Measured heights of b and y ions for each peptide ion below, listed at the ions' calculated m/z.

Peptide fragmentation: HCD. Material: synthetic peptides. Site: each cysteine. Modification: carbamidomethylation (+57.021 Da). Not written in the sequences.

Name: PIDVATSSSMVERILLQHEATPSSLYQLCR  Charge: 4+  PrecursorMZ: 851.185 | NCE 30
175.119	24	y1
211.144	42	b2
326.171	63	b3
335.150	5	y2
425.239	23	b4
496.277	8	b5
562.282	10	y9(2+)
576.292	10	y4
597.324	8	b6
639.328	5	y16(3+)
739.356	14	y5
760.395	6	b21(3+)
781.375	12	y13(2+)
852.440	100	y6
888.462	6	b25(3+)
901.946	6	y15(2+)
939.472	14	y7
958.488	8	y16(2+)
969.488	12	y25(3+)
989.525	8	b18(2+)
993.167	8	y26(3+)
1015.030	7	y17(2+)
1064.532	13	y28(3+)
1076.541	7	b29(3+)
1123.556	73	y9
1224.604	20	y10
1272.657	6	y21(2+)
1295.641	32	y11
1424.684	13	y12

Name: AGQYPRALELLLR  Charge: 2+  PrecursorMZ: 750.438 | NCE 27
175.119	92	y1
257.124	30	b3
420.188	12	b4
514.371	89	y4
606.840	18	b11(2+)
686.409	27	y11(2+)
986.505	100	b9
1099.589	30	b10
1212.674	40	b11
1325.758	87	b12

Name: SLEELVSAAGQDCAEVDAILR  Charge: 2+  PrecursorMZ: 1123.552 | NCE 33
175.119	22	y1
201.123	31	b2
288.203	14	y2
330.166	28	b3
401.287	9	y3
459.209	58	b4
472.324	63	y4
572.293	37	b5
587.351	17	y5
671.361	7	b6
686.420	19	y6
815.462	11	y7
886.499	13	y8
1046.530	34	y9
1161.557	26	y10
1289.615	13	y11
1346.637	100	y12
1417.674	69	y13
1488.711	29	y14
1575.743	89	y15
1674.812	21	y16

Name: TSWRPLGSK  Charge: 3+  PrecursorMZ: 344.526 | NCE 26
147.113	29	y1
189.087	13	b2
234.145	13	y2
251.155	3	y5(2+)
291.166	15	y3
329.206	15	y6(2+)
404.250	6	y4
422.245	86	y7(2+)
465.761	100	y8(2+)
501.303	18	y5
657.404	12	y6

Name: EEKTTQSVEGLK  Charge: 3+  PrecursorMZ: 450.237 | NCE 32
147.113	90	y1
159.113	28	y3(2+)
260.197	18	y2
273.168	4	y5(2+)
317.218	76	y3
402.690	3	b7(2+)
446.261	100	y4
488.235	4	b4
545.329	36	y5
545.809	3	y10(2+)
601.799	7	b11(2+)
632.361	82	y6
760.420	8	y7

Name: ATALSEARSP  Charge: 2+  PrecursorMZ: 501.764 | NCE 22
116.071	11	y1
173.092	20	b2
203.103	13	y2
244.129	15	b3
323.661	2	y6(2+)
357.213	28	b4
359.204	7	y3
380.203	6	y7(2+)
400.717	3	b8(2+)
415.722	18	y8(2+)
430.241	22	y4
444.233	12	b9(2+)
444.245	12	b5
466.246	8	y9(2+)
559.283	26	y5
573.288	3	b6
644.325	2	b7
646.315	100	y6
759.400	27	y7
800.426	10	b8
830.437	27	y8
887.458	10	b9
931.484	1	y9

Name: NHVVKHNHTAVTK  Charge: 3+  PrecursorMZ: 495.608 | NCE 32
147.113	51	y1
248.160	40	y2
252.109	100	b2
328.690	6	y6(2+)
347.229	8	y3
351.178	41	b3
385.711	10	y7(2+)
415.225	4	b7(2+)
418.266	9	y4
450.246	10	b4
454.241	26	y8(2+)
518.288	18	y9(2+)
519.314	21	y5
567.823	25	y10(2+)
569.797	21	b10(2+)
578.341	5	b5
617.357	52	y11(2+)
619.331	21	b11(2+)
656.373	20	y6
715.400	5	b6
770.416	20	y7
907.474	14	y8
1035.569	5	y9

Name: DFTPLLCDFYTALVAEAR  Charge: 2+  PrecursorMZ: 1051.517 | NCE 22
175.119	5	y1
246.156	3	y2
263.103	4	b2
364.150	5	b3
375.199	1	y3
446.236	9	y4
545.304	5	y5
574.287	5	b5
658.388	4	y6
687.371	8	b6
729.425	4	y7
821.419	1	y14(2+)
830.473	8	y8
847.402	2	b7
869.945	100	y15(2+)
920.469	24	y16(2+)
962.429	1	b8
993.536	6	y9
1140.605	4	y10
1255.632	9	y11
1272.561	1	b10
1373.608	1	b11
1415.662	20	y12
1528.746	9	y13
1557.729	1	b13
1641.830	1	y14
1656.798	1	b14
1738.883	8	y15

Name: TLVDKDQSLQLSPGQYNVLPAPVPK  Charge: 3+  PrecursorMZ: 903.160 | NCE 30
147.113	15	y1
215.139	51	b2
244.166	79	y2
314.207	13	b3
429.234	10	b4
440.287	33	y4
444.227	8	b8(2+)
564.798	18	b10(2+)
608.377	100	y6
621.340	7	b11(2+)
664.856	8	b12(2+)
690.388	87	y13(2+)
721.461	49	y7
733.904	7	y14(2+)
800.415	8	b7
820.529	10	y8
887.447	21	b8
887.455	21	b16(2+)
934.572	32	y9
994.010	11	b18(2+)
1000.531	28	b9
1097.635	30	y10
1128.589	28	b10
1241.674	22	b11
1282.715	12	y12
1328.706	25	b12
1379.768	76	y13
1466.800	17	y14